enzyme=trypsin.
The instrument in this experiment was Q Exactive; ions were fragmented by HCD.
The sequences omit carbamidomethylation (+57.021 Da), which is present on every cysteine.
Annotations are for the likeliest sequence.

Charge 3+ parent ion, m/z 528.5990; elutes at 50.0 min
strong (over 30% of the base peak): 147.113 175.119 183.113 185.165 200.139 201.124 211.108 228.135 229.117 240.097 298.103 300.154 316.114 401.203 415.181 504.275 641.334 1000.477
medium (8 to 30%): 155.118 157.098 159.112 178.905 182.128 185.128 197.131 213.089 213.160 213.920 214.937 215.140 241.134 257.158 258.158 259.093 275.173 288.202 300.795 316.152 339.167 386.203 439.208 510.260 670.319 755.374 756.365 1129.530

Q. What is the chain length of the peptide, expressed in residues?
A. 13 residues long.

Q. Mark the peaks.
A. 147.11 (y1+), 275.17 (y2+), 504.28 (y4+), 641.33 (y5+), 1000.48 (y8+), 1129.53 (y9+), 228.14 (b2+), 257.16 (y2-H2O+), 386.20 (y3-NH3+), 670.32 (y11-NH3++), 211.11 (b2-NH3+), 339.17 (b3-NH3+), 200.14 (a2+)

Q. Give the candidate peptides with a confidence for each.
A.
1. VQQVEEMVHTQQK: 99%